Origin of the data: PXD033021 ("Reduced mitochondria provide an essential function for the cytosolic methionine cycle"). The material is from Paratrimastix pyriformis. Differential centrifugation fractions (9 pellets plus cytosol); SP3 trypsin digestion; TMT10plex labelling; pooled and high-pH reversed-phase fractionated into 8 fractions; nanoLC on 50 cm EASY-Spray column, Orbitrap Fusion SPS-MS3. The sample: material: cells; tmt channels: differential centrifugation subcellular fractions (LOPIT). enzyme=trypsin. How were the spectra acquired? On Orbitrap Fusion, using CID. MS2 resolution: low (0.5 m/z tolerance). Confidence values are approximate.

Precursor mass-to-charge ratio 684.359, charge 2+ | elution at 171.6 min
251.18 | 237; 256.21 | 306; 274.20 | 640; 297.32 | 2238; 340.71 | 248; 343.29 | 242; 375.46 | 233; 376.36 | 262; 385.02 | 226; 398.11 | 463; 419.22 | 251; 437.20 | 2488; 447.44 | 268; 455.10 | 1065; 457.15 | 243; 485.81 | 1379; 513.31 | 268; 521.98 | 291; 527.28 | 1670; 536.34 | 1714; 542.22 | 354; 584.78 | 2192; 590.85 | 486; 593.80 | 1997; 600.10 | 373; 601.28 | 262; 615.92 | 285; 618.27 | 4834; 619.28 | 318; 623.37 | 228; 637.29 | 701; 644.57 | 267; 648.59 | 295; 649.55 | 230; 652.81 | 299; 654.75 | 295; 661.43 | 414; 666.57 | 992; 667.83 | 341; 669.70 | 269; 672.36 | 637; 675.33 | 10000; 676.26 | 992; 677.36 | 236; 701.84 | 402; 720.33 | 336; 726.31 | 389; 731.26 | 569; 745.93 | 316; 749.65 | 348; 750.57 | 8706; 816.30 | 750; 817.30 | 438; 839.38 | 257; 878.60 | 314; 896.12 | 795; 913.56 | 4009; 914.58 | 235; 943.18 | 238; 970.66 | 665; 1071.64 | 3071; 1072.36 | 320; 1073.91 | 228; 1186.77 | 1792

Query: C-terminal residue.
That is tyrosine (Y).

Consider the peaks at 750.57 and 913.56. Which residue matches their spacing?
With a residue mass of 163.06, tyrosine (Y) matches the gap of 162.99.

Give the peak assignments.
  297.32 y2 +DY
  398.11 y3 +T
  455.10 y4 +G
  618.27 y5 +Y
  731.26 y6 +I
  343.29 b1 +(+229.16)-I
  637.29 b3 +FF
  750.57 b4 +I
  913.56 b5 +Y
  970.66 b6 +G
  1071.64 b7 +T
  1186.77 b8 +D
  437.20 y4-H2O
  675.33 prec-H2O²⁺
  914.58 b5 isotope

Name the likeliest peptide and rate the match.
(+229.16)-IFFIYGTDY (0.99)

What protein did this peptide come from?
Histidine kinase (PAPYR_703, A0ABQ8UZ95), residues 463 to 471.